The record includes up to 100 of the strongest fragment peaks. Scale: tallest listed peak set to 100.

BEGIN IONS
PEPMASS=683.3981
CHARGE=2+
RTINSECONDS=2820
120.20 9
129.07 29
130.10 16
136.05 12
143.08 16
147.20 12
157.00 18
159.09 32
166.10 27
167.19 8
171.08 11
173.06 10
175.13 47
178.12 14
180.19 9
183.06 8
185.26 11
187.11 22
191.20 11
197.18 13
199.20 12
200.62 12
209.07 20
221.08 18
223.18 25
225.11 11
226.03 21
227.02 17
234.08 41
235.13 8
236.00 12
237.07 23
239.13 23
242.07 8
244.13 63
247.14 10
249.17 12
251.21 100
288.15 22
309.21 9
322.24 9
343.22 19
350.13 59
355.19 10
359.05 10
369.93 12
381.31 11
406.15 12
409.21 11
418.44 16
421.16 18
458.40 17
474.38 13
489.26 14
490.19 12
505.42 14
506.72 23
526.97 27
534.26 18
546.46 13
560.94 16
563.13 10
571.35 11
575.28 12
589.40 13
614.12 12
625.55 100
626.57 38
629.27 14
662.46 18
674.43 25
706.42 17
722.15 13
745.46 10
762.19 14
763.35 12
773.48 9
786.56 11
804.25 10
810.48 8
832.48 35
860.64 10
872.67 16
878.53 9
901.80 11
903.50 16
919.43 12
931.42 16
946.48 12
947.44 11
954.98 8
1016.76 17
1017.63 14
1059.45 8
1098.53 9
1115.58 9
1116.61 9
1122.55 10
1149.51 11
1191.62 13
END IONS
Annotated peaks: y1 (147.20), y2 (244.13), y3 (343.22), y8 (832.48), y9 (903.50), y11 (1115.58), b2 (251.21), b3 (350.13), b5 (534.26), b11 (1122.55), y1-H2O (129.07), a2 (223.18), a3 (322.24), p-H2O^2 (674.43), imm. F (120.20)
Peptide: IHVLAPSGTFVPK
How sure: firm, 99%
Mods: none; Elemental formula: C65H104N16O16; Calculated monoisotopic mass: 1364.7816 Da; Precursor error: +0.0 ppm; Matched intensity: 25%; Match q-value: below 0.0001; Protein match: 3-ketosteroid-9-alpha-monooxygenase, ferredoxin reductase component (kshB, A0R525); Location: 105-117; Protein's organism: Mycolicibacterium smegmatis

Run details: Species of origin: Mycolicibacterium smegmatis. Sample details: material: whole cells; medium: Middlebrook 7H9; time: mid-exponential phase (OD600 0.8); genotype: nagA deletion mutant. The digestion used trypsin. Which instrument? Orbitrap Fusion. Fragment m/z values are accurate only to about 0.5.